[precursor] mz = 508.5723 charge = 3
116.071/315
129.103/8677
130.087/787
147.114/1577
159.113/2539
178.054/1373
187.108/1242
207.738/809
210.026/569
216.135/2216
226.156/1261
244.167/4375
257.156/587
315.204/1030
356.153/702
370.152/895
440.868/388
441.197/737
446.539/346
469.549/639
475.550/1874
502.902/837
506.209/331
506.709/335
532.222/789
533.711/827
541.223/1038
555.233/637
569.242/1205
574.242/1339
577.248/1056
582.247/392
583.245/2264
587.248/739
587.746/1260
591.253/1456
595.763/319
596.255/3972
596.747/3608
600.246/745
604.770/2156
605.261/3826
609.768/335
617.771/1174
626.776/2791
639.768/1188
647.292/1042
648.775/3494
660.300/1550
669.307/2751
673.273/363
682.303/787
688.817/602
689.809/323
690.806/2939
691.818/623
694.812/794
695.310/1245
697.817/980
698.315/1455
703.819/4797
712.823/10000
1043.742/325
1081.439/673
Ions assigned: 147.114 y1, 244.167 y2, 257.156 y5²⁺, 669.307 y13²⁺, 446.539 y13³⁺, 712.823 y14²⁺, 475.550 y14³⁺, 187.108 b2, 315.204 b3, 370.152 b6²⁺, 506.209 b10²⁺, 605.261 b12²⁺, 129.103 y1-H2O, 130.087 y1-NH3, 226.156 y2-H2O, 532.222 y11-H2O²⁺, 660.300 y13-H2O²⁺, 703.819 y14-H2O²⁺, 596.255 b12-H2O²⁺, 596.747 b12-NH3²⁺, 159.113 a2, 502.902 precursor-NH3³⁺, 216.135 int SK, 506.709 b10²⁺+i
Match: VSKQEEASGGPTAPK with a calcium ion in place of two protons (+37.947 Da); the site is not settled, 90%

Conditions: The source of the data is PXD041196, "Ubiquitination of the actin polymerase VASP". Species of origin: Homo sapiens. Sample details: strain: HEK293; material: immunoprecipitated Myc-VASP gel band; genotype: overexpression of Myc-tagged human VASP; treatment: MG-132; dose: 10 µM; time: 1 h; extract: Myc immunoprecipitation. The protease used was trypsin. Fragment spectra were generated by HCD and measured on Q Exactive HF.